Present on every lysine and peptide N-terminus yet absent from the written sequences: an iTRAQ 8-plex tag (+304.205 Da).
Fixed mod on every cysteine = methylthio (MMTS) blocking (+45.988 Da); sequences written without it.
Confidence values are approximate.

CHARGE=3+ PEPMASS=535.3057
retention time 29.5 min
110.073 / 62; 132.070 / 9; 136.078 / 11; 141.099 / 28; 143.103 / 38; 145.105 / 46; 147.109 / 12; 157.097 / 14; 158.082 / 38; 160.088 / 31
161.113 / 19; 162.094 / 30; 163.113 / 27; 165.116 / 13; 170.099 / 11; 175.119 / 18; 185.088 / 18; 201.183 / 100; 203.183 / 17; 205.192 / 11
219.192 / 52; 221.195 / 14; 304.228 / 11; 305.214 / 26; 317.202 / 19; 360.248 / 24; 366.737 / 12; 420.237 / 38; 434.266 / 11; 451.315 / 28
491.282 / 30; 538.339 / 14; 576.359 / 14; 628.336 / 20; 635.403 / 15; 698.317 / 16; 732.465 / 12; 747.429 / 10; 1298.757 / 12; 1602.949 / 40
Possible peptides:
#1 DAHFPPPSK (prob. 99%)
PTMs: only the fixed ones; Molecular formula: C60[13C]14H114N18[15N]2O19; Mass error: -1.7 ppm; Backbone bonds with an ion: 6 of 8; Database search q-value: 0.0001; From protein: OCIA domain-containing protein 2 (OCIAD2, Q56VL3)
Peak annotations: imm H (110.073), b1+ (420.237), b2+ (491.282), y1+ (451.315), whole tag (305.214), b3+ (628.336), y3+ (635.403), y4++ (366.737), y4+ (732.465)

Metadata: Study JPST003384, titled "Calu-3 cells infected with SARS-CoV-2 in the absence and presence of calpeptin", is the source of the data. Species sampled: Homo sapiens. Experimental condition: strain: Calu-3; material: cells. Proteolysis: trypsin. Spectra from TripleTOF 5600.